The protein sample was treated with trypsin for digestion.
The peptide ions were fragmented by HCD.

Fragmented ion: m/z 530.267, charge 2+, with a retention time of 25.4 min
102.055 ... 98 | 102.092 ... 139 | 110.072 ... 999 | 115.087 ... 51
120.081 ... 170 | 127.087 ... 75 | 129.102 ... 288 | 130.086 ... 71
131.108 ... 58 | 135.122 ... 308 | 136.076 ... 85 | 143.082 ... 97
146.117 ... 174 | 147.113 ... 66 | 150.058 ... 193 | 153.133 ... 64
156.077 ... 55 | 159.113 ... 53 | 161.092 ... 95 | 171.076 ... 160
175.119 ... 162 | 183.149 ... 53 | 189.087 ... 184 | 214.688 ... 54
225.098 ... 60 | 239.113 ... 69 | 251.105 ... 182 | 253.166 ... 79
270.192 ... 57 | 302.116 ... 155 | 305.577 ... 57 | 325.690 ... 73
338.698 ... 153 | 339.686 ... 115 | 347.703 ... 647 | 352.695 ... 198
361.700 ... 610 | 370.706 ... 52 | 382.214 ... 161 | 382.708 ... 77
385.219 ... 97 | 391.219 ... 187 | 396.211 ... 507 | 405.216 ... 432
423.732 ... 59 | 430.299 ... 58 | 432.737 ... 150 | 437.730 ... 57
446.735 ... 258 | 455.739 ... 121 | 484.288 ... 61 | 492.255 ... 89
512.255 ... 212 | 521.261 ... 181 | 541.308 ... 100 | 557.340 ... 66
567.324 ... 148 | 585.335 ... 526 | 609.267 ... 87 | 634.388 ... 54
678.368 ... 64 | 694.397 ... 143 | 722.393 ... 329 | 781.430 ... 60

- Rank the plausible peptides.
  LRDVTHSTM (99%)

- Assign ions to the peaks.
  - immonium H, 110.072
- y1, 150.058
- int(ST-CO), 161.092
- int(ST-H2O), 171.076
- int(ST), 189.087
- int(HS), 225.098
- int(TH), 239.113
- y2, 251.105
- b2-NH3, 253.166
- b2, 270.192
- b6-H2O 2+, 352.695
- b6 2+, 361.700
- b3, 385.219
- b7-H2O 2+, 396.211
- b7 2+, 405.216
- b8-H2O 2+, 446.735
- b8 2+, 455.739
- b4, 484.288
- p-H2O 2+, 521.261
- a5, 557.340
- b5-H2O, 567.324
- b5, 585.335
- a6, 694.397
- b6, 722.393

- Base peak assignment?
  m/z 110.072 represents immonium H, namely the immonium ion of histidine.

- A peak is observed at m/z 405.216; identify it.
  Identity of m/z 405.216: b7 2+ - the first 7 residues (LRDVTHS), charge 2+.